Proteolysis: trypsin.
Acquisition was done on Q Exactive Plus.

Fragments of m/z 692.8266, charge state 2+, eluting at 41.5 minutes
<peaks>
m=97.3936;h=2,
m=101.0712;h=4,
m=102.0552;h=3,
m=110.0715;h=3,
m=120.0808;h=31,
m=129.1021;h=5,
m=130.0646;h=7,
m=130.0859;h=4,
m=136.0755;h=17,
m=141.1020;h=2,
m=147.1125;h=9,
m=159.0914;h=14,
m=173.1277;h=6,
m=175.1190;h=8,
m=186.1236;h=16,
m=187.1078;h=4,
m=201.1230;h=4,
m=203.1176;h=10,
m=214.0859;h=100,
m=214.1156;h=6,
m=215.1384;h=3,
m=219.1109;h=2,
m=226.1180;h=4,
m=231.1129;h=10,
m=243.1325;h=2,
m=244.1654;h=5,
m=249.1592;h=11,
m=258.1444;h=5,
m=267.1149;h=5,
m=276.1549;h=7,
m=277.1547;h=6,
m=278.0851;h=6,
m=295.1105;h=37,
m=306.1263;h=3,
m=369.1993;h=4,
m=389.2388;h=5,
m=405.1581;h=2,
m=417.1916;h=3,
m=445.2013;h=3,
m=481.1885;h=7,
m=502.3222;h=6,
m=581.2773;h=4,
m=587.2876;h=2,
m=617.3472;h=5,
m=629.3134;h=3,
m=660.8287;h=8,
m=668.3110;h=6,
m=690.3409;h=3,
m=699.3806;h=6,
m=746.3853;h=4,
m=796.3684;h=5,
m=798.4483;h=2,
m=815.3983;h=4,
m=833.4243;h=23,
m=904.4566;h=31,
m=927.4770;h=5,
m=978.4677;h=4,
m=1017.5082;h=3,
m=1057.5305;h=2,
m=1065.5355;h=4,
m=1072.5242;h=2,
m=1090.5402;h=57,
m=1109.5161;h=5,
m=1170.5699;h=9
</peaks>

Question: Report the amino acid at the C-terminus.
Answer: Lysine, i.e. K.

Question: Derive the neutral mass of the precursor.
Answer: The calculation (m/z − 1.00728) × 2 returns 1383.639 Da.

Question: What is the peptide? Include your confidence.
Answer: FM[Oxidation]WASEDLLEK
ID confidence: 99%

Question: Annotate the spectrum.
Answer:
E immonium 102.0552
F immonium 120.0808
y1-H2O 129.1021
y1-NH3 130.0859
y1 147.1125
W immonium 159.0914
int(LE-CO) 215.1384
b2-CH4SO 231.1129
int(LE) 243.1325
y2-H2O 258.1444
a2 267.1149
y2 276.1549
b2 295.1105
y3 389.2388
int(M[Oxidation]WA) 405.1581
b3-CH4SO 417.1916
b3 481.1885
y4 502.3222
y5 617.3472
prec-CH4SO++ 660.8287
y6 746.3853
y7 833.4243
y8 904.4566
y9-H2O 1072.5242
y9 1090.5402

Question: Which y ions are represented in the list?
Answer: y1, y2, y3, y4, y5, y6, y7, y8 and y9.

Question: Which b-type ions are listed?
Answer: b2 and b3.

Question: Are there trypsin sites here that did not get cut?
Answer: None were missed.

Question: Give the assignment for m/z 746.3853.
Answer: Ion y6 is the peak at m/z 746.3853: the last 6 residues (EDLLEK), charge 1+.